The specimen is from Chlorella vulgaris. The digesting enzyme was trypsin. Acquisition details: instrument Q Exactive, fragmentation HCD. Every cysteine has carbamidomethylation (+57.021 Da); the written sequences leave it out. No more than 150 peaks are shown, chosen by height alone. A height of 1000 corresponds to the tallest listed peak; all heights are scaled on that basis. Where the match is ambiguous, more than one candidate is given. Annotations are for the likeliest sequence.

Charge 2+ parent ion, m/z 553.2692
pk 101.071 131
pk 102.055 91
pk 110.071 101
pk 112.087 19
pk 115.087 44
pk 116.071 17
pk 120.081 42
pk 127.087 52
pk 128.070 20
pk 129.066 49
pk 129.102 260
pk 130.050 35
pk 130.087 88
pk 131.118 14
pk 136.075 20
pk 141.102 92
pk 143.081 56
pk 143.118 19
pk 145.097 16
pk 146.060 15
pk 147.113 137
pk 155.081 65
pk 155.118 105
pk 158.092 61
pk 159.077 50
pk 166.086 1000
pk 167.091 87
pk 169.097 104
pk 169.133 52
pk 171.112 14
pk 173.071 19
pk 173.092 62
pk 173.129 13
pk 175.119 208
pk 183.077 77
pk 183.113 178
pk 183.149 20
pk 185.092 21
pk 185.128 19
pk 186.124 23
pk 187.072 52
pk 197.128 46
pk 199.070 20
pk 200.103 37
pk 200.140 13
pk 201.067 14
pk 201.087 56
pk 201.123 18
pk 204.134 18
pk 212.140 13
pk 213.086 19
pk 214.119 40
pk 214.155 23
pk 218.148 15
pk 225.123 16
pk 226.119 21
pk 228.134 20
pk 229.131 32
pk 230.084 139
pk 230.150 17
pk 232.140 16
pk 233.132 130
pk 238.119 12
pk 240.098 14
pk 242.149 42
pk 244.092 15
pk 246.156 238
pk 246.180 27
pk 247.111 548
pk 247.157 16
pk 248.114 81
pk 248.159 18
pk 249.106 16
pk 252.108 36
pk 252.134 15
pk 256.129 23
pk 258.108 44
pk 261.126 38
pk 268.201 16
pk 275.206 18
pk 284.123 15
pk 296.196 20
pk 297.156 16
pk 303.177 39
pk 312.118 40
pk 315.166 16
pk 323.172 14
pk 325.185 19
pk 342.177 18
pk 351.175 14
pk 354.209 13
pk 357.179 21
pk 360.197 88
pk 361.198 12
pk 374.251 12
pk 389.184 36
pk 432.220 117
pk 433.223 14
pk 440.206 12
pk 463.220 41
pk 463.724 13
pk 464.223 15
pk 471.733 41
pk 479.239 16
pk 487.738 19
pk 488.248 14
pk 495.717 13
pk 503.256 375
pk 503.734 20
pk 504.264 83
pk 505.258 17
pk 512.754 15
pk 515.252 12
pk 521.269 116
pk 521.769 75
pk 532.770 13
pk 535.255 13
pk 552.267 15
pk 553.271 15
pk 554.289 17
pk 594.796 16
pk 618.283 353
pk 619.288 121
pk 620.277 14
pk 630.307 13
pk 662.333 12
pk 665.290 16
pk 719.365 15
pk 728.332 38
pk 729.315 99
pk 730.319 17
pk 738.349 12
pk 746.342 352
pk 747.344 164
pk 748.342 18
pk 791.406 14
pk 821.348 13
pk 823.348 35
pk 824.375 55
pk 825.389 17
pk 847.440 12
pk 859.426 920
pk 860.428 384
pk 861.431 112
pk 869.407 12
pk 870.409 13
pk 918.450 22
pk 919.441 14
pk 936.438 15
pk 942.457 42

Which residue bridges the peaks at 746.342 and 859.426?
The match is leucine or isoleucine (L/I): gap 113.084, residue mass 113.084.

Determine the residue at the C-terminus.
Arginine [R].

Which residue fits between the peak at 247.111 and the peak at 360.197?
The gap equals 113.086 and corresponds to leucine or isoleucine (L/I), which has a residue mass of 113.084.

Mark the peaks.
y1 175.119; y2 246.156; y4 432.220; y5 503.256; y5^2+ 252.134; y6 618.283; y7 746.342; y8 859.426; y9^2+ 503.734; b2 247.111; b3 360.197; b4 488.248; y1-17 158.092; y2-17 229.131; y7-18 728.332; y7-17 729.315; y9-64 942.457; y9-64^2+ 471.733; b2-64 183.113; b3-64 296.196; prec-64^2+ 521.269; prec^2+ 553.271; int AG 129.066; int DA-28 159.077; int EA-28 173.092; int EA-18 183.077; int DA 187.072; int EA 201.087; int LQ-28 214.155; int M[Oxidation]L-28 233.132; int AGE-18 240.098; int LQ 242.149; int QD 244.092; int AGE 258.108; int M[Oxidation]L 261.126; int LQD 357.179; int M[Oxidation]LQ 389.184; Q immonium 101.071; E immonium 102.055; R-17 immonium 112.087; y2 iso1 247.157; b2 iso1 248.114; b3 iso1 361.198; y4 iso1 433.223; prec-64^2+ iso1 521.769; y6 iso1 619.288; y7-17 iso1 730.319; y7 iso1 747.344; y7 iso2 748.342; y8 iso1 860.428; y8 iso2 861.431

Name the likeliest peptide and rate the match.
- VM[Oxidation]LQDAGEAR (99%)

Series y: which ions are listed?
y1, y2, y4, y5, y6, y7, y8 and y9.